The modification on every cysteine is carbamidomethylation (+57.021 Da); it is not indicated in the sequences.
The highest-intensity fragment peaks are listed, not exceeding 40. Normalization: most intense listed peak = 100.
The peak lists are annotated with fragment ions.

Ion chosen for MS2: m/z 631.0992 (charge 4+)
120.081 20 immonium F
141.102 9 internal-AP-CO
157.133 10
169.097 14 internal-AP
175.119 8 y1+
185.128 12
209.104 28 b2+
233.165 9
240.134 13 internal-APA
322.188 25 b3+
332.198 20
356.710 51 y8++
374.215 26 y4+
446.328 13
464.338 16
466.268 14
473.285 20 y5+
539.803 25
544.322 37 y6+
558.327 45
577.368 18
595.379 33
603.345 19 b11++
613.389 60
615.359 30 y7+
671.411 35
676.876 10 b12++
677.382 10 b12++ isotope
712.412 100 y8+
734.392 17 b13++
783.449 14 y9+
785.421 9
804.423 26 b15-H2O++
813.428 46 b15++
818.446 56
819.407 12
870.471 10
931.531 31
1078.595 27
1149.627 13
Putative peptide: AHLIDAARPFIFDTGLAPAAVGAAR (confidence 99%)
Theoretical neutral mass: 2520.3601 Da
Error: +3.0 ppm
Explained intensity: 53%
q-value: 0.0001
From protein: 8-amino-7-oxononanoate synthase 1 (bioF1, P9WQ87)
Position in protein: 256-280
Species: Mycobacterium tuberculosis
Observed mass: 2520.368 Da
Order not shown by the fragments: A1-H2, I4-I11, T14-G15, G22-A24
Probably co-isolated: IAFLM(ox)LPGVGTK, charge 2, m/z 631.86; its peaks: 185.13: b2+, 332.20: b3+, 558.33: y6+, 671.41: y7+, 818.45: y8+, 931.53: y9+, 1078.60: y10+

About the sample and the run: The sample derives from Mycobacterium tuberculosis H37Rv. Proteins were proteolysed with trypsin. What were the spectra measured on? Orbitrap Eclipse.